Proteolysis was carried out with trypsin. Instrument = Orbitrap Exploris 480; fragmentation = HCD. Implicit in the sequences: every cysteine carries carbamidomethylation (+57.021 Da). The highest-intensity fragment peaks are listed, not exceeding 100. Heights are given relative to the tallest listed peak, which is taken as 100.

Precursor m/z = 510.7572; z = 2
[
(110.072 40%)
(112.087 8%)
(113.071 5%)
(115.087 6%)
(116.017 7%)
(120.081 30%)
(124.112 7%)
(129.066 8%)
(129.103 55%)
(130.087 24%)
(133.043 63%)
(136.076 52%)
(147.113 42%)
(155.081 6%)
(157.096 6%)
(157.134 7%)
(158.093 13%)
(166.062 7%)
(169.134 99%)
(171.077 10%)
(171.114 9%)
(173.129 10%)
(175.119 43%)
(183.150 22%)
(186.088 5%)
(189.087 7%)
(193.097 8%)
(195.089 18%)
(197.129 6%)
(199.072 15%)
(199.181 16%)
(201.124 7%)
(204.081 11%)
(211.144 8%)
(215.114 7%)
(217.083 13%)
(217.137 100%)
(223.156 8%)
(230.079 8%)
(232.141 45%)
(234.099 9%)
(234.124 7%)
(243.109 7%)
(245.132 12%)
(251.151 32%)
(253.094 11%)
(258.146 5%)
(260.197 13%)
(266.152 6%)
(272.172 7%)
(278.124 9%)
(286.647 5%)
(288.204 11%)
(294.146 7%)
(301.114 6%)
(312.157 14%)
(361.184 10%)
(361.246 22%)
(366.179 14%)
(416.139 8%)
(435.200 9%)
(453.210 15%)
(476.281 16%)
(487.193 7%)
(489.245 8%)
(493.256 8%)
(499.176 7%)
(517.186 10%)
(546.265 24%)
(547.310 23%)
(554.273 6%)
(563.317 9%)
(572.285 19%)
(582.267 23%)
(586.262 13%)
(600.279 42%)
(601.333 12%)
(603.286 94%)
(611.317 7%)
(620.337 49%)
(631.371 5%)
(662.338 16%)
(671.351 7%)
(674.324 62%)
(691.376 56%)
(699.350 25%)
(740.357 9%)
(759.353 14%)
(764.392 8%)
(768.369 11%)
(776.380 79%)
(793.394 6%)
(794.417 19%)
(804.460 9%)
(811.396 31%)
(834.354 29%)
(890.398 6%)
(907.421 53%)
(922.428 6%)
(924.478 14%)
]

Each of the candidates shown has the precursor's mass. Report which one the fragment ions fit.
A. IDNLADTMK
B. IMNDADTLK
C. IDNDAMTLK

Result: B, IMNDADTLK. In terms of matched b and y ions, the counts are 2 for A, 8 for B and 5 for C.

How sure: confident
Peak assignments:
217.137 → a2
776.380 → y7
129.103 → y1-H2O
907.421 → y8
147.113 → y1
130.087 → y1-NH3
547.310 → y5
361.246 → y3
662.338 → y6
759.353 → y7-NH3
260.197 → y2
245.132 → b2
416.139 → internal NDAD
890.398 → y8-NH3
301.114 → internal NDA
Another precursor seems to contribute: LHDSFVCAGGQEGR, 3+, precursor 511.57. Ions: y1 175.119, y2 232.141, b2 251.151, y3 361.184, b3 366.179, b4 453.210, y4 489.245, y5 546.265, b5 600.279, y6 603.286, y7 674.324, b6 699.350, y8 834.354